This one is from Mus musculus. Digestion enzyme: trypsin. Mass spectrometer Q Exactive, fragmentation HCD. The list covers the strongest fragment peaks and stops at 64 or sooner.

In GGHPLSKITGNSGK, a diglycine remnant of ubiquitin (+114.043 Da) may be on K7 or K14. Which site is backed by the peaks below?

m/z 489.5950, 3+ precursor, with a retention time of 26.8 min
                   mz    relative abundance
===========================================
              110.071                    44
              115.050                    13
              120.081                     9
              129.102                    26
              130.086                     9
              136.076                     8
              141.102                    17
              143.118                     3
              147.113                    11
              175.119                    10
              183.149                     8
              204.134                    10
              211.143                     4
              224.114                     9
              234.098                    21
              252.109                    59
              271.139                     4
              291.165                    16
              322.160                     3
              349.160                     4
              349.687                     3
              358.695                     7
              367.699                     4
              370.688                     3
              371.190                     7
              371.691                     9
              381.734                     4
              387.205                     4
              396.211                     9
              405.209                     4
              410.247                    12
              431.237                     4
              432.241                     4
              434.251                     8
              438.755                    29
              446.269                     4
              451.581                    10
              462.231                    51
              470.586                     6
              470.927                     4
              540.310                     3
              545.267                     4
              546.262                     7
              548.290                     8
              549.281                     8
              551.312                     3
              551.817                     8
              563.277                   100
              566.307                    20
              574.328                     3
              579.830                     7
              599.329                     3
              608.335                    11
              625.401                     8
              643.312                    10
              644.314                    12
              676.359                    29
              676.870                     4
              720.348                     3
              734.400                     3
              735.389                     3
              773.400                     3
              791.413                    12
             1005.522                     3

y5 at 462.231, y6 at 563.277 and y7 at 676.359: consistent with K7, not with K14. Position of the modification: K7. Written out: GGHPLSK[GG]ITGNSGK.

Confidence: 0.99
Matched peaks:
563.277,y6
252.109,b3
462.231,y5
110.071,imm(H)
676.359,y7
129.102,y1-H2O
234.098,b3-H2O
291.165,y3
115.050,b2
791.413,b7
147.113,y1
608.335,y11++
204.134,y2
451.581,y12+++
224.114,a3
396.211,b7++
130.086,y1-NH3
549.281,b6
183.149,internal PL-CO
470.586,y13+++
211.143,internal PL
349.160,b4
405.209,y4
545.267,y6-H2O
676.870,y12++
540.310,internal PLSK[GG]
1005.522,y9
773.400,b7-H2O
599.329,y11-H2O++